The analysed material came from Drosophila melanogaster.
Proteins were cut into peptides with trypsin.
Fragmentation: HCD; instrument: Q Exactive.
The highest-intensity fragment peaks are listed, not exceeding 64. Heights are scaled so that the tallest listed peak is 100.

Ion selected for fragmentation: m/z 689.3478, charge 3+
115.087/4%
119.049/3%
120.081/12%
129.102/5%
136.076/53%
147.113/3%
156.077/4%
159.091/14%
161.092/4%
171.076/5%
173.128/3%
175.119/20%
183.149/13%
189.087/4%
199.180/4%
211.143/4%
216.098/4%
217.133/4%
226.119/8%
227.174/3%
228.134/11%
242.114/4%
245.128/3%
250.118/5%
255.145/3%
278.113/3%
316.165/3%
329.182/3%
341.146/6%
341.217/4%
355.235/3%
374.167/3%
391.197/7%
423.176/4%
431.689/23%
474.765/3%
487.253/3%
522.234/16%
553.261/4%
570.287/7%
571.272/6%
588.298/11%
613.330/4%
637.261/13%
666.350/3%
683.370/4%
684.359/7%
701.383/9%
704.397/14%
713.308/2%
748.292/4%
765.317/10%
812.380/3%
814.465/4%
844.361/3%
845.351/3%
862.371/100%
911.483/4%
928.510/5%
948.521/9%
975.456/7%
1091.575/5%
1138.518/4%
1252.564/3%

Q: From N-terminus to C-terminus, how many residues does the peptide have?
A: The peptide is 18 residues long.

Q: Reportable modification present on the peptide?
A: The answer is no.

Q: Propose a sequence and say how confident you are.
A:
  TSATNLIINYLPQDMTDR (0.99)

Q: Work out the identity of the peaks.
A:
175.119  y1
391.197  y3
522.234  y4
637.261  y5
765.317  y6
862.371  y7
431.689  y7^2
975.456  y8
1138.518  y9
1252.564  y10
189.087  b2
588.298  b6
701.383  b7
814.465  b8
928.510  b9
1091.575  b10
374.167  y3-NH3
748.292  y6-NH3
844.361  y7-H2O
845.351  y7-NH3
423.176  y7-NH3^2
171.076  b2-H2O
242.114  b3-H2O
570.287  b6-H2O
571.272  b6-NH3
683.370  b7-H2O
684.359  b7-NH3
911.483  b9-NH3
161.092  a2
183.149  internal LP-CO
199.180  internal LI-CO
211.143  internal LP
216.098  internal TN
226.119  internal PQ
227.174  internal LI
228.134  internal NL
250.118  internal NY-CO
278.113  internal NY
329.182  internal TNL
341.146  internal PQD
341.217  internal NLI
136.076  Y immonium

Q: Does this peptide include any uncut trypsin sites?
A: There are none.

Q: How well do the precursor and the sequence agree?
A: Calc. m/z 689.3456, error +3.2 ppm.

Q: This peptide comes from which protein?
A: Protein sex-lethal (ssx, O76876), residues 90 to 107.

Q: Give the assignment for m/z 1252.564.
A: The ion y10 gives the peak at m/z 1252.564; it corresponds to the last 10 residues (NYLPQDMTDR), charge 1+.